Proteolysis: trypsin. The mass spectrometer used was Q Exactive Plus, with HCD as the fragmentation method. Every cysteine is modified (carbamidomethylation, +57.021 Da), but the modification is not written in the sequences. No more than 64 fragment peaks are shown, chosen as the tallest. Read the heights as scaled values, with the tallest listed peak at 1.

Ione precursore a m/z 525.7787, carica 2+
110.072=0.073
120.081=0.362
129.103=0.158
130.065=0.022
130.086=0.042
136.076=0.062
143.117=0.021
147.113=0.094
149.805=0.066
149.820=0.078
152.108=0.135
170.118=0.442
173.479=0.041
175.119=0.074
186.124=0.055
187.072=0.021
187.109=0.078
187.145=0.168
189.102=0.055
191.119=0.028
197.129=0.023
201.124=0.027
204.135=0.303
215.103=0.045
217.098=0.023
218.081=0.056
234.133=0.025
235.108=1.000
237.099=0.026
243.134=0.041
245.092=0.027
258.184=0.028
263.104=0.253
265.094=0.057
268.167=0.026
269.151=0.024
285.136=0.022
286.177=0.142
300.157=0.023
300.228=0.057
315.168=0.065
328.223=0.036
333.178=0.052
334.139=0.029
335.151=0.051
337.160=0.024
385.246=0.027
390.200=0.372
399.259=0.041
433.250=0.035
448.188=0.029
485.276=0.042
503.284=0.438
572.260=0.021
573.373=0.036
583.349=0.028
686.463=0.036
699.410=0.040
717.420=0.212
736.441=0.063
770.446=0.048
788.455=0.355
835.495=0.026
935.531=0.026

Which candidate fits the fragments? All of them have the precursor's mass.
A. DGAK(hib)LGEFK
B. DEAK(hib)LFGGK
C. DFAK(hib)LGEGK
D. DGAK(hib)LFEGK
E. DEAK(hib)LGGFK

C

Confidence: 90%
Annotation:
mz,ion
147.113,y1
204.135,y2
333.178,y3
390.200,y4
503.284,y5
717.420,y6
788.455,y7
935.531,y8
263.104,b2
334.139,b3
129.103,y1-H2O
130.086,y1-NH3
186.124,y2-H2O
187.109,y2-NH3
315.168,y3-H2O
485.276,y5-H2O
699.410,y6-H2O
770.446,y7-H2O
245.092,b2-H2O
235.108,a2
187.072,int GE
258.184,int AK(hib)-CO
286.177,int AK(hib)
300.157,int LGE
300.228,int K(hib)L-CO
328.223,int K(hib)L
385.246,int K(hib)LG
399.259,int AK(hib)L
120.081,immonium F